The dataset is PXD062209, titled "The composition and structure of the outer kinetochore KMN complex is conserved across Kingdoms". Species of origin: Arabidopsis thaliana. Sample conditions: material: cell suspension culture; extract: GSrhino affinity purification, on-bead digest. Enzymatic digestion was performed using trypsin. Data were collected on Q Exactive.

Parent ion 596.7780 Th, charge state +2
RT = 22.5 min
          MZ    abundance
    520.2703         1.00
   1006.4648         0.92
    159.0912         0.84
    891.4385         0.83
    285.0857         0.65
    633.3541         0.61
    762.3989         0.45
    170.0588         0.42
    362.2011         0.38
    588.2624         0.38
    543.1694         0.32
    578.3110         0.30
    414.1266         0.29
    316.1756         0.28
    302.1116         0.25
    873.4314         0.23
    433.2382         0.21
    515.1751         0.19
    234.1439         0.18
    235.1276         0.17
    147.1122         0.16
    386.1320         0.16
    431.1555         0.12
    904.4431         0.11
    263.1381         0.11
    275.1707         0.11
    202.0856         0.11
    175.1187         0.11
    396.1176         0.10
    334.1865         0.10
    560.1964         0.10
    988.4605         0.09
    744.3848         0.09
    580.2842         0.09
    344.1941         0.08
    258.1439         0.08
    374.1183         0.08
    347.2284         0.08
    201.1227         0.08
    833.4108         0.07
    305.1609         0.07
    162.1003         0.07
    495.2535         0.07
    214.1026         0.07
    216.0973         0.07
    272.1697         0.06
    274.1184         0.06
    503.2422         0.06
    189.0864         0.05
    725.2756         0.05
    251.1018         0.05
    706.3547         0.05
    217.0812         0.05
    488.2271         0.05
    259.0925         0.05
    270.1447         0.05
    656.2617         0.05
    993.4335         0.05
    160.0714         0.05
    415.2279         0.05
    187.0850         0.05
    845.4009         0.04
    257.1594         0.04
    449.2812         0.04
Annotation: 520.2703 is y5, 1006.4648 is y9, 159.0912 is imm. W, 891.4385 is y8, 633.3541 is y6, 762.3989 is y7, 362.2011 is y3, 588.2624 is parent-17^2+, 302.1116 is b2, 873.4314 is y8-18, 433.2382 is y4, 147.1122 is y1, 431.1555 is b3, 275.1707 is y2, 560.1964 is b4, 988.4605 is y9-18, 744.3848 is y7-18, 344.1941 is y3-18, 258.1439 is y2-17, 374.1183 is internal DEE, 201.1227 is internal IS, 216.0973 is internal SQ, 274.1184 is a2, 503.2422 is y5-17, 259.0925 is internal EE, 415.2279 is y4-18, 257.1594 is y2-18
Proposed peptide: WDEEISASQK
Probability correct: 0.99
Runners-up: n/a
Formula: C51H77N13O20
Theoretical neutral mass: 1191.5408 Da
Precursor error: +0.6 ppm
Matched intensity: 61%
Cleavages seen: 9 of 9
Observed mass: 1191.541 Da
Stretches of unproven order: none